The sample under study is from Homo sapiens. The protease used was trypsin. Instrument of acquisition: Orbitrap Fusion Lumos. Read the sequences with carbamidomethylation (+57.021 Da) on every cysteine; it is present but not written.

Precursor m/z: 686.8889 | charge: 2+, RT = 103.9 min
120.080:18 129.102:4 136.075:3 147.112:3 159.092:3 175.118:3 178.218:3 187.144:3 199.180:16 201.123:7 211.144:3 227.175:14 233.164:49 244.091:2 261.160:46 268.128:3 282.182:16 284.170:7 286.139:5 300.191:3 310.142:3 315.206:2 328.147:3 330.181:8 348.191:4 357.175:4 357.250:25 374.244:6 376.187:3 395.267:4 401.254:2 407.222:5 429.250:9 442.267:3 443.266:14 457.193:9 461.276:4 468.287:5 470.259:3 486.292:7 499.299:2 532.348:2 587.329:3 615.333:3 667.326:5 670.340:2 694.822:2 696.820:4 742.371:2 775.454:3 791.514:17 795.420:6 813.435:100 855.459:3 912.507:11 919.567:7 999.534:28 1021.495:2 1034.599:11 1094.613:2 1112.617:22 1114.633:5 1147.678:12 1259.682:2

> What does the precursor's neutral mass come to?
1371.763 Da. Working: subtract the proton mass 1.00728 from the m/z, then multiply by 2.

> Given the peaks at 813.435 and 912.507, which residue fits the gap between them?
A residue mass of 99.068, that of valine (V), matches the observed gap of 99.072.

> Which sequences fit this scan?
LFLSVPTEEPLK (0.99)

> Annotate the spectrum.
- y7, 813.435
- a2, 233.164
- b2, 261.160
- y9, 999.534
- y3, 357.250
- y10, 1112.617
- immonium F, 120.080
- int. LSV-H2O, 282.182
- b4-H2O, 443.266
- y8, 912.507
- int. PTEE, 457.193
- int. FLS-H2O, 330.181
- y4, 486.292
- int. LS, 201.123
- b3, 374.244
- y7-H2O, 795.420
- int. PTEEPL, 667.326
- y7²⁺, 407.222
- int. FLS, 348.191
- y1-H2O, 129.102
- b4, 461.276
- y1, 147.112
- int. LSV, 300.191
- int. PL, 211.144
- y5, 615.333
- y11, 1259.682
- y10-H2O, 1094.613